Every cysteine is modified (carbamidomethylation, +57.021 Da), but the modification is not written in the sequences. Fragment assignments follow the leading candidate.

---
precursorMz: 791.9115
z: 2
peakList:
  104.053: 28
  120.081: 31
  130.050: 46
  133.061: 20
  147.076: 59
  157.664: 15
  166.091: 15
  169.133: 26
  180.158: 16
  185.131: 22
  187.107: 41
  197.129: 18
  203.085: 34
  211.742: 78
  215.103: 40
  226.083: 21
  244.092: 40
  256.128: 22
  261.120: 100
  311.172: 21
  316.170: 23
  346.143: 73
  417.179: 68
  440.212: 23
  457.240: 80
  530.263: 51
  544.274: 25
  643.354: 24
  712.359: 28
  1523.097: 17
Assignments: y1 = 147.076; y2 = 261.120; y4 = 457.240; y5 = 544.274; y7 = 712.359; b2 = 215.103; b3 = 346.143; b4 = 417.179; b5 = 530.263; b6 = 643.354; y1-NH3 = 130.050; y2-NH3 = 244.092; y4-NH3 = 440.212; a2 = 187.107; internal PV-CO = 169.133; internal PV = 197.129; internal MA = 203.085; internal PAS = 256.128; internal PVN = 311.172; internal MAL = 316.170; imm. M = 104.053
Candidate sequences: {"DVMALLLDPASPVNQ": 0.99}
Backbone bonds with an ion: 10 of 14 | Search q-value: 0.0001 | Protein: Sulfur oxidation c-type cytochrome SoxX (soxX, Q0K5U8) | Residues: 206-220 | Measured neutral mass: 1581.808 Da | Order taken from the database: D1-V2, L7-D8, P9-A10, P12-V13

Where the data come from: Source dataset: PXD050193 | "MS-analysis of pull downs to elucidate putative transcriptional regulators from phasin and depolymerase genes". Sample source (organism): Cupriavidus necator H16. Enzymatic digestion was performed using trypsin. Measurements were performed with Q Exactive HF as the instrument. Fragment peaks have been charge-reduced to 1+ wherever their charge could be determined.